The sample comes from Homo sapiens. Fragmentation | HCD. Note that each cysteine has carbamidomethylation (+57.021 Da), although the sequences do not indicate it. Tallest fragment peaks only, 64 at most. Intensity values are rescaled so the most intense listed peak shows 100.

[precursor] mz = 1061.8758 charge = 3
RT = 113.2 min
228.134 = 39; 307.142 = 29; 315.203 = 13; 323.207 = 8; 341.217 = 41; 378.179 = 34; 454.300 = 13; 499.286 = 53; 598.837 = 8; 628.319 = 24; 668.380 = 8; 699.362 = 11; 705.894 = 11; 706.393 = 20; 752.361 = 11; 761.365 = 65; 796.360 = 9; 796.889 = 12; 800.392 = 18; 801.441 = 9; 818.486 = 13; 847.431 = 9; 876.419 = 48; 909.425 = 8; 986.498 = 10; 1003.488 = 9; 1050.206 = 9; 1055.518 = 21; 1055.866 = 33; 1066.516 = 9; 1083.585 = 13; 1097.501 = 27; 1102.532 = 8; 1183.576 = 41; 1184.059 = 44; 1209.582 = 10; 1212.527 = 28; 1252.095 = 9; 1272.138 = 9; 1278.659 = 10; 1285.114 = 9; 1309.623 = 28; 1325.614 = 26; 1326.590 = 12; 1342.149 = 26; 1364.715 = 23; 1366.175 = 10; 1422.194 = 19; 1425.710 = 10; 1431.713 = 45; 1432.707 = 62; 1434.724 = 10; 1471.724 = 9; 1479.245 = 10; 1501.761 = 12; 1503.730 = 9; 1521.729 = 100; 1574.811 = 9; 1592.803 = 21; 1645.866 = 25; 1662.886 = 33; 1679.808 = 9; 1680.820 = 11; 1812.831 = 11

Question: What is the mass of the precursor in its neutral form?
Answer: By the relation M = (m/z − 1.00728) × 3, M is 3182.606 Da.

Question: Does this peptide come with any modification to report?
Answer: The answer is no.

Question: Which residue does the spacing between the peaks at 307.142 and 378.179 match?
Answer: Observed 71.037, residue mass 71.037, matched to alanine (A).

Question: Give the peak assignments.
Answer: 307.14 y2 +CK, 378.18 y3 +A, 628.32 y5 +HI, 699.36 y6 +A, 1097.50 y9 +CHT, 1212.53 y10 +D, 1325.61 y11 +L, 1521.73 y13 +PV, 761.37 y13^2, 796.89 y14^2 +A, 1812.83 y16 +GY, 1183.58 y22^2, 1252.10 y23^2 +H, 1422.19 y26^2 +ILN, 228.13 b2 +QV, 341.22 b3 +I, 454.30 b4 +I, 818.49 b7 +LNH, 1662.89 b16, 1278.66 b24^2, 1503.73 y13-18, 752.36 y13-18^2, 323.21 b3-18, 1083.59 b10-17, 598.84 b11-17^2, 705.89 b14-18^2, 706.39 b14-17^2, 1574.81 b15-17, 1645.87 b16-17, 1055.87 parent-18^3

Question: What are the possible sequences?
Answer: {"QVIILNHPGQISAGYAPVLDCHTAHIACK": "confident, 99%"}

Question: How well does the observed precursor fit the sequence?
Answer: Referenced to the computed m/z of 1061.8779, the error is -1.9 ppm.

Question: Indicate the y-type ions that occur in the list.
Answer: y2, y3, y5, y6, y9, y10, y11, y13, y14, y16, y22, y23 and y26.